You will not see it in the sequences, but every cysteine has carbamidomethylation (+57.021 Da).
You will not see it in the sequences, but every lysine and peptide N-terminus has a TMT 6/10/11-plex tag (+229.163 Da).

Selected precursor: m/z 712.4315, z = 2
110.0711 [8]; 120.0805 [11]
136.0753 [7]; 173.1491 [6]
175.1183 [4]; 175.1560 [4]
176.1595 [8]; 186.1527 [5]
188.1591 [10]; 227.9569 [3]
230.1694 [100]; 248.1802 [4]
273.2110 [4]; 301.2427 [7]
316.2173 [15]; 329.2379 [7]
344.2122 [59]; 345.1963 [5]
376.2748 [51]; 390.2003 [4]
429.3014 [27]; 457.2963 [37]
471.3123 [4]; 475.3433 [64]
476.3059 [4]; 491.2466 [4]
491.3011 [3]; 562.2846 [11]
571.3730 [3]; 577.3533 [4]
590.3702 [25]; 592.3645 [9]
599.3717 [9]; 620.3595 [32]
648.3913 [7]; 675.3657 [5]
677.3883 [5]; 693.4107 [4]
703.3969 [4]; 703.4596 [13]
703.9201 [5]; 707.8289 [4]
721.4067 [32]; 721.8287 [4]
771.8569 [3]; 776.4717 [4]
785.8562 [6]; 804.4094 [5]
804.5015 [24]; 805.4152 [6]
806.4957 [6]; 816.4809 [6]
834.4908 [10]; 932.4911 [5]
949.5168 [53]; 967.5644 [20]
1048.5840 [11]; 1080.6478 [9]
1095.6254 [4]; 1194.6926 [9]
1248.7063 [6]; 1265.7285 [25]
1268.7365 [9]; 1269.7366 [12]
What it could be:
#1 NLYTIDVK	confident
Modifications: only the fixed ones; Calculated mass: 1422.8488 Da; Precursor error: -0.3 ppm; Matched intensity: 72%; Bond coverage: 7 of 7; Order not shown by the fragments: none
Ion assignments:
110.0711 [8] (?); 120.0805 [11] (?)
136.0753 [7] (imm(Y)); 173.1491 [6] (?)
175.1183 [4] (?); 175.1560 [4] (?)
176.1595 [8] (?); 186.1527 [5] (?)
188.1591 [10] (?); 227.9569 [3] (?)
230.1694 [100] (tag ion); 248.1802 [4] (?)
273.2110 [4] (?); 301.2427 [7] (?)
316.2173 [15] (a1); 329.2379 [7] (?)
344.2122 [59] (b1); 345.1963 [5] (?)
376.2748 [51] (y1); 390.2003 [4] (?)
429.3014 [27] (a2); 457.2963 [37] (b2)
471.3123 [4] (?); 475.3433 [64] (y2)
476.3059 [4] (?); 491.2466 [4] (?)
491.3011 [3] (?); 562.2846 [11] (?)
571.3730 [3] (?); 577.3533 [4] (?)
590.3702 [25] (y3); 592.3645 [9] (a3)
599.3717 [9] (?); 620.3595 [32] (b3)
648.3913 [7] (?); 675.3657 [5] (?)
677.3883 [5] (?); 693.4107 [4] (a4)
703.3969 [4] (b4-H2O); 703.4596 [13] (y4)
703.9201 [5] (parent-NH3^2+); 707.8289 [4] (?)
721.4067 [32] (b4); 721.8287 [4] (?)
771.8569 [3] (?); 776.4717 [4] (?)
785.8562 [6] (?); 804.4094 [5] (?)
804.5015 [24] (y5); 805.4152 [6] (?)
806.4957 [6] (a5); 816.4809 [6] (b5-H2O)
834.4908 [10] (b5); 932.4911 [5] (b6-NH3)
949.5168 [53] (b6); 967.5644 [20] (y6)
1048.5840 [11] (b7); 1080.6478 [9] (y7)
1095.6254 [4] (?); 1194.6926 [9] (?)
1248.7063 [6] (?); 1265.7285 [25] (?)
1268.7365 [9] (?); 1269.7366 [12] (?)

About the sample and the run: The sample was sourced from Drosophila melanogaster. Peptides were produced with trypsin as the protease. The mass spectrometer used was Orbitrap Fusion, with HCD as the fragmentation method.